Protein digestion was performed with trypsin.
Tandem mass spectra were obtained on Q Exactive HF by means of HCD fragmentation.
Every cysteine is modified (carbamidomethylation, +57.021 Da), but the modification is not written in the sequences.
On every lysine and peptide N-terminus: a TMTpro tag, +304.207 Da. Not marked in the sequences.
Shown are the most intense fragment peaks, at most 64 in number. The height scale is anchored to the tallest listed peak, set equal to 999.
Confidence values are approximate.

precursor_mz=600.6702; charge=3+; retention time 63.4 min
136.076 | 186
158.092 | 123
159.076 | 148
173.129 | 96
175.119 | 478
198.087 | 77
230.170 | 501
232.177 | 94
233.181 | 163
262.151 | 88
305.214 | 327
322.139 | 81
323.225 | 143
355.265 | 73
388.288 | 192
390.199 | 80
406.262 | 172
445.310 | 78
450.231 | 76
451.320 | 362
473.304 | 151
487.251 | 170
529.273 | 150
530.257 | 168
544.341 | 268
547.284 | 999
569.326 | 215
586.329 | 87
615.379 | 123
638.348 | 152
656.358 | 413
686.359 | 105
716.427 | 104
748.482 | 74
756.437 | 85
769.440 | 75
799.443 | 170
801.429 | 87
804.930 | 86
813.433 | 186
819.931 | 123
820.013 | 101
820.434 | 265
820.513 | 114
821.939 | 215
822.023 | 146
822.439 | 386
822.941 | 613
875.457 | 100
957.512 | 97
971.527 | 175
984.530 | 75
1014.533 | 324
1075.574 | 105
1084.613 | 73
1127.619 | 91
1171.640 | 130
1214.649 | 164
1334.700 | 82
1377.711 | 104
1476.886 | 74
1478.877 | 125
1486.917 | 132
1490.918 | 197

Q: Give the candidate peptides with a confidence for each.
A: TYSLGSALRPSTSR
Conf.: almost certain, 99%

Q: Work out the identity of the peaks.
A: 175.12 -> y1 +R, 262.15 -> y2 +S, 450.23 -> y4 +ST, 547.28 -> y5 +P, 406.26 -> b1 +T, 569.33 -> b2 +Y, 656.36 -> b3 +S, 769.44 -> b4 +L, 984.53 -> b7 +GSA, 158.09 -> y1-NH3, 529.27 -> y5-H2O, 530.26 -> y5-NH3, 686.36 -> y6-NH3, 799.44 -> y7-NH3, 957.51 -> y9-NH3, 1014.53 -> y10-NH3, 1127.62 -> y11-NH3, 1214.65 -> y12-NH3, 1377.71 -> y13-NH3, 638.35 -> b3-H2O, 804.93 -> b13-NH3++, 159.08 -> int. SA, 136.08 -> imm. Y, 305.21 -> tag ion

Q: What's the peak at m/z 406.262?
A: The peak at m/z 406.262 is the ion b1, which here means the first residue (T), charge 1+.